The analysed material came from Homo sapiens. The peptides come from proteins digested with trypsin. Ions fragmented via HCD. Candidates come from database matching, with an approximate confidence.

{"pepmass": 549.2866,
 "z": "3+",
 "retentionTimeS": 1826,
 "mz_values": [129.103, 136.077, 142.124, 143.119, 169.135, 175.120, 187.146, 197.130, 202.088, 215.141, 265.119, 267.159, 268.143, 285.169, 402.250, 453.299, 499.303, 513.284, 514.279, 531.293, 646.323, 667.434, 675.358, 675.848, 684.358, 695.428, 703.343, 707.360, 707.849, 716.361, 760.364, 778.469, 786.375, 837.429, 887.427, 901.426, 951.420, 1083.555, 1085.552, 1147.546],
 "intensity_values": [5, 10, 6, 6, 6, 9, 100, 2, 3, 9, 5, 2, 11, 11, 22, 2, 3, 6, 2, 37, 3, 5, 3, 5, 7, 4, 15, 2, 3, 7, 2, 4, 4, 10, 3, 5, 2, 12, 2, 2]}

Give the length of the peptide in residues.
15 residues.

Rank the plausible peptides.
TIQRPVTM[Oxidation]GDEGGLR
Confidence: 99%

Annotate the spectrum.
187.146 = a2 | 531.293 = y5 | 402.250 = y4 | 703.343 = y7 | 1083.555 = y11-CH4SO | 285.169 = QR internal | 175.120 = y1 | 215.141 = b2 | 716.361 = y13(2+) | 684.358 = y13-CH4SO(2+) | 513.284 = y5-H2O | 667.434 = a6 | 778.469 = b7-H2O | 695.428 = b6 | 887.427 = y9-CH4SO | 707.849 = y13-NH3(2+) | 499.303 = b4 | 646.323 = y6 | 707.360 = y13-H2O(2+) | 1147.546 = y11 | 951.420 = y9 | 197.130 = b2-H2O

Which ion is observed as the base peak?
That's a2 at m/z 187.146, in other words the first 2 residues (TI), charge 1+, minus CO.

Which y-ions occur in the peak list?
y1, y4, y5, y6, y7, y9, y11 and y13.

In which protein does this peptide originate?
Helicase-like transcription factor (HLTF, Q14527), residues 617 to 631.